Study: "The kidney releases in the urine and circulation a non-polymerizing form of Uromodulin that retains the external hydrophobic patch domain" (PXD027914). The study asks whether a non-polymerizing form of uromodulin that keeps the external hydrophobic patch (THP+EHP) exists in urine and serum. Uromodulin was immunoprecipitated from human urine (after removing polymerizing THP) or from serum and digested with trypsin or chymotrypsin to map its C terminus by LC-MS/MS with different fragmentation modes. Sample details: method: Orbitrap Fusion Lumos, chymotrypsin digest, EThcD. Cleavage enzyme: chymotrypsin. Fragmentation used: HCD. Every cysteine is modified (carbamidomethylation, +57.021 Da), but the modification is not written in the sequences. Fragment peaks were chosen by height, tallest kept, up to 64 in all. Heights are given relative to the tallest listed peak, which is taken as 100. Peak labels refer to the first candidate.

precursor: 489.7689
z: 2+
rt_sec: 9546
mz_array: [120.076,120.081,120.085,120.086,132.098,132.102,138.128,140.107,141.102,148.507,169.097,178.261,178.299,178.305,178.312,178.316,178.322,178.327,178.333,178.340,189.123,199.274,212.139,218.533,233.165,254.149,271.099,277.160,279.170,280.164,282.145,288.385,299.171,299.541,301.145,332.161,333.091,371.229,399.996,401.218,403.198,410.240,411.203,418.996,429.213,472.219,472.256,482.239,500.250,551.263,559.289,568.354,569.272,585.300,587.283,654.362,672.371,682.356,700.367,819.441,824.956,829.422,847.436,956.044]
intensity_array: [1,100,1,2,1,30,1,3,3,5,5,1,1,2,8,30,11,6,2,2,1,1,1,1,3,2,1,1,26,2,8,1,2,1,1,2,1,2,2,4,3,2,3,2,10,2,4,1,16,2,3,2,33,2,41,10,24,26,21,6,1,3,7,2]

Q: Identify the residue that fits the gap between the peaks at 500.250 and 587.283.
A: A difference of 87.033 is observed; it matches serine (S), residue mass 87.032.

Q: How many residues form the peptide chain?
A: The peptide has 9 residues.

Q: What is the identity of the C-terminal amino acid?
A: Residue: leucine or isoleucine (L/I).

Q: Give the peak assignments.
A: {"120.081": "imm(F)", "587.283": "b6", "569.272": "b6-18", "132.102": "y1", "279.170": "y2", "682.356": "b7-18", "672.371": "a7", "700.367": "b7", "500.250": "b5", "429.213": "b4", "282.145": "b3", "847.436": "b8", "819.441": "a8", "472.256": "a5", "401.218": "a4", "403.198": "internal PSFA", "411.203": "b4-18", "559.289": "a6", "829.422": "b8-18", "332.161": "internal PSF", "254.149": "a3", "482.239": "b5-18"}

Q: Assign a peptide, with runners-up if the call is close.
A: PPSFASIFL
Match confidence: 99%

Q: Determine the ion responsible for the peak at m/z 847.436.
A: That peak, m/z 847.436, is b8: the first 8 residues (PPSFASIF), charge 1+.

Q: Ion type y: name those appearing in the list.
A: y1 and y2.

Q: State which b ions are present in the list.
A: b3, b4, b5, b6, b7 and b8.